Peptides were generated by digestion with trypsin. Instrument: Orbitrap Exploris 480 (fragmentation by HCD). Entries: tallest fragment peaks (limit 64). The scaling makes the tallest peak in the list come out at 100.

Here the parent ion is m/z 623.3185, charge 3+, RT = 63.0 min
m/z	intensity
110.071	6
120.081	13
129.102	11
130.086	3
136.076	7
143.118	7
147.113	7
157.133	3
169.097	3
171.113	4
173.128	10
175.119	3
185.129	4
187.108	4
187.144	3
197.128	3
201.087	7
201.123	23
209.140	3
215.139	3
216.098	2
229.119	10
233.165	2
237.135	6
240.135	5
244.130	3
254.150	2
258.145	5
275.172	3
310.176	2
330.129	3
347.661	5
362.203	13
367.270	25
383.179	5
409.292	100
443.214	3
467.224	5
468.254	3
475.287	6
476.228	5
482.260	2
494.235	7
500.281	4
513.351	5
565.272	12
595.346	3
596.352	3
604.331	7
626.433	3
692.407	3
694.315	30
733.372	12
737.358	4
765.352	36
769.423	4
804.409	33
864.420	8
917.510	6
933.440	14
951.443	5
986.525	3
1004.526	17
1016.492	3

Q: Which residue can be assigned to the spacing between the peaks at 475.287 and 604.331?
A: Observed 129.044, residue mass 129.043, matched to glutamate (E).

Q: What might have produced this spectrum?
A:
1. HVGAEAEAVSIAEELSQK (99%)

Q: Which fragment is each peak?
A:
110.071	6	imm H
120.081	13	?
129.102	11	y1-H2O
130.086	3	y1-NH3
136.076	7	?
143.118	7	internal AV-CO
147.113	7	y1
157.133	3	internal IA-CO
169.097	3	internal VS-H2O
171.113	4	internal AV
173.128	10	internal SI-CO
175.119	3	?
185.129	4	internal IA
187.108	4	internal VS
187.144	3	?
197.128	3	?
201.087	7	internal AE
201.123	23	internal SI
209.140	3	a2
215.139	3	?
216.098	2	internal SQ
229.119	10	?
233.165	2	?
237.135	6	b2
240.135	5	?
244.130	3	?
254.150	2	?
258.145	5	y2-NH3
275.172	3	y2
310.176	2	?
330.129	3	internal EAE
347.661	5	b7²⁺
362.203	13	y3
367.270	25	?
383.179	5	b8²⁺
409.292	100	?
443.214	3	internal IAEE
467.224	5	b10-H2O²⁺
468.254	3	?
475.287	6	y4
476.228	5	b10²⁺
482.260	2	?
494.235	7	b5
500.281	4	?
513.351	5	?
565.272	12	b6
595.346	3	?
596.352	3	?
604.331	7	y5
626.433	3	?
692.407	3	?
694.315	30	b7
733.372	12	y6
737.358	4	a8
765.352	36	b8
769.423	4	?
804.409	33	y7
864.420	8	b9
917.510	6	?
933.440	14	b10-H2O
951.443	5	?
986.525	3	?
1004.526	17	y9
1016.492	3	?

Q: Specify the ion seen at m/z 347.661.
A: m/z 347.661 is assigned as b7²⁺, that is, the first 7 residues (HVGAEAE), charge 2+.

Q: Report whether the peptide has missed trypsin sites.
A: No missed cleavages.

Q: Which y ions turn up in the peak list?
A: y1, y2, y3, y4, y5, y6, y7 and y9.